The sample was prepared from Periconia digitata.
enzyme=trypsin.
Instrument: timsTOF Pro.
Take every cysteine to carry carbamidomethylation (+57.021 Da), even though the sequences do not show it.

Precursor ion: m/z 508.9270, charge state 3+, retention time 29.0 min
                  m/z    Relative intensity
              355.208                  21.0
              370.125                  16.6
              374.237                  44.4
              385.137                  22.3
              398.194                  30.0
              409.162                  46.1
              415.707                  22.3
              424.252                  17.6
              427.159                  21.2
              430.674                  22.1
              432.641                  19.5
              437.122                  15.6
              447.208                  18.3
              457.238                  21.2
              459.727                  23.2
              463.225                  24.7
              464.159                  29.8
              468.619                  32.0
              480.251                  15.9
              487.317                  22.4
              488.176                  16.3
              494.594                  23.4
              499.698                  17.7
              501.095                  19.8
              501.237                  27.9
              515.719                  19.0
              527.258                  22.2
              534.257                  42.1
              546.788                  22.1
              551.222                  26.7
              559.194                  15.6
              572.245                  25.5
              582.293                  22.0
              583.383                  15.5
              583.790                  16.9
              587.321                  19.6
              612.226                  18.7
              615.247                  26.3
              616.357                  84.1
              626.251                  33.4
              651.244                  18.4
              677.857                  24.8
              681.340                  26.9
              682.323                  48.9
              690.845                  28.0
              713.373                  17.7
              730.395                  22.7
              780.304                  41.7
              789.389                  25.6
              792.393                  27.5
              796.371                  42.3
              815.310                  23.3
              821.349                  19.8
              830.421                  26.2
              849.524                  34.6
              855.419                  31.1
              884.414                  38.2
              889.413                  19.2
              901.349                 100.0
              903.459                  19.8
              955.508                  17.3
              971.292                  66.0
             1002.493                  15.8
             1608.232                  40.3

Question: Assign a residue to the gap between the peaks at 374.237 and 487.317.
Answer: The residue mass of leucine or isoleucine (L/I) is 113.084, which matches the gap of 113.080.

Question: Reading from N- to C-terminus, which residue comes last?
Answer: Lysine [K].

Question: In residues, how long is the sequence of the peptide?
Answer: Peptide length = 13 residues.

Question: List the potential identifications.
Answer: {"DAHLPFNNEINIK": "confident, 99%"}

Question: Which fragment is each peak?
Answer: 374.24 = y3; 398.19 = b7 2+; 487.32 = y4; 534.26 = b5; 616.36 = y5; 681.34 = b6; 713.37 = y6-NH3; 730.40 = y6